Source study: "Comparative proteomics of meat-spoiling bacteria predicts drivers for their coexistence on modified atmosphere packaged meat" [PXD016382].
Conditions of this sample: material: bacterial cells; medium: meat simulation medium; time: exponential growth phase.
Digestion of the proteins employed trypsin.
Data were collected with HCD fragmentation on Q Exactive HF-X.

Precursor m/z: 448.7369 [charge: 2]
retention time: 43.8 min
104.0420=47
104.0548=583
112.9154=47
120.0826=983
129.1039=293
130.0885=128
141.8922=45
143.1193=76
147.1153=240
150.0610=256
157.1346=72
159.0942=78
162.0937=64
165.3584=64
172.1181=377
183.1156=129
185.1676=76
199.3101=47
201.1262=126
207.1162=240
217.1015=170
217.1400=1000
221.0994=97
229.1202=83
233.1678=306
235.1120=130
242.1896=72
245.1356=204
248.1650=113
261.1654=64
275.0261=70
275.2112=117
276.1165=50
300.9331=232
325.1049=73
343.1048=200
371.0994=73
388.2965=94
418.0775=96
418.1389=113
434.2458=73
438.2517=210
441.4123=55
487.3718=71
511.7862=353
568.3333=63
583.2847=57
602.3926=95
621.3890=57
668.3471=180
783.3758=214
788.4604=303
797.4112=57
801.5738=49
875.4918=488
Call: LDSFWTK
How sure: near certain, 99%
Other candidates: none in contention
Error: +17.0 ppm
Matched intensity: 26%
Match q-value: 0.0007
Taxon: Carnobacterium divergens
Measured neutral mass: 895.459 Da
Order not shown by the fragments: S3-F4
Explained peaks: 147.12 y1, 248.17 y2, 434.25 y3, 668.35 y5, 783.38 y6, 229.12 b2, 129.10 y1-H2O, 130.09 y1-NH3, 201.13 a2, 120.08 imm(F), 159.09 imm(W)